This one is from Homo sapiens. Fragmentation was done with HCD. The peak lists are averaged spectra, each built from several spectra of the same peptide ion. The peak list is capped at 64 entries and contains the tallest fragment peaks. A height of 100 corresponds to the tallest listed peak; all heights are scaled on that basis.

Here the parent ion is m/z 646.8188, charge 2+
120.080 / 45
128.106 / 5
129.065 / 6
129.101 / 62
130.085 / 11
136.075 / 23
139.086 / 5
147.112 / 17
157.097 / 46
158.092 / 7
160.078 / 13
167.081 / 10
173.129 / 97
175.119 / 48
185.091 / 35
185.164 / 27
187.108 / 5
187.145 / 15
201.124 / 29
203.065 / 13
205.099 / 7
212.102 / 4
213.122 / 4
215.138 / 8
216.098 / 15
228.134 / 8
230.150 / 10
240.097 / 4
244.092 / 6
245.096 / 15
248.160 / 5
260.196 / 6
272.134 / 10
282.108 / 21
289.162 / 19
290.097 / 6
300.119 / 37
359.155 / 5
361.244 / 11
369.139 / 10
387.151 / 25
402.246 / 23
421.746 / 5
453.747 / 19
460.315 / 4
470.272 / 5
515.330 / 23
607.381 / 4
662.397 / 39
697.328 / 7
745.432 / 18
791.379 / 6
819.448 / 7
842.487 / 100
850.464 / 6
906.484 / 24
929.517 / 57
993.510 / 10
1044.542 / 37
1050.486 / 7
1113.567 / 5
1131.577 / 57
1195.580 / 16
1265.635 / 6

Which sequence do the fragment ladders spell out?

The precursor has m/z 646.8188 and charge 2+, which gives a neutral mass of 1291.623 Da.

y-ion ladder, read starting at the C-terminus, from H2O plus a proton (19.018):
y1 175.119: +156.101 = R
y2 289.162: +114.043 = N
y3 402.246: +113.084 = L/I
y4 515.330: +113.084 = L/I
y5 662.397: +147.067 = F
y7 906.484: +244.087 = a gap (could be D + E, or M(+15.99) + P, in either order)
y8 993.510: +87.026 = S
y10 1195.580: +202.070 = a gap (could be A + M, or C + V, or D + S, in either order)
What is left from the last y ion to MH+: 97.05 = P

b series read N-terminus first; origin at a proton (1.007):
b2 185.091: +184.084 = a gap (could be P + S, in either order)
b3 300.119: +115.028 = D
b4 387.151: +87.032 = S

From b 185.091, y 1195.580 and the neutral mass: 87.03 = S

From these steps alone: PSDS[244.087 Da]FLLNR. L stands for leucine or isoleucine, which have the same mass.

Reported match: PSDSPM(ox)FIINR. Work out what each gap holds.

Gap 244.087 -> PM(ox) (244.088)
Calculated mass 1291.623 Da; observed 1291.623 Da.

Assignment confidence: confident
Fragment assignments: 175.119 y1, 289.162 y2, 402.246 y3, 515.330 y4, 662.397 y5, 906.484 y7, 453.747 y7++, 993.510 y8, 1195.580 y10, 185.091 b2, 300.119 b3, 387.151 b4, 158.092 y1-NH3, 745.432 y6-CH4SO, 842.487 y7-CH4SO, 421.746 y7-CH4SO++, 929.517 y8-CH4SO, 1044.542 y9-CH4SO, 1131.577 y10-CH4SO, 167.081 b2-H2O, 282.108 b3-H2O, 369.139 b4-H2O, 157.097 a2, 359.155 a4, 290.097 SDS internal, 120.080 imm. F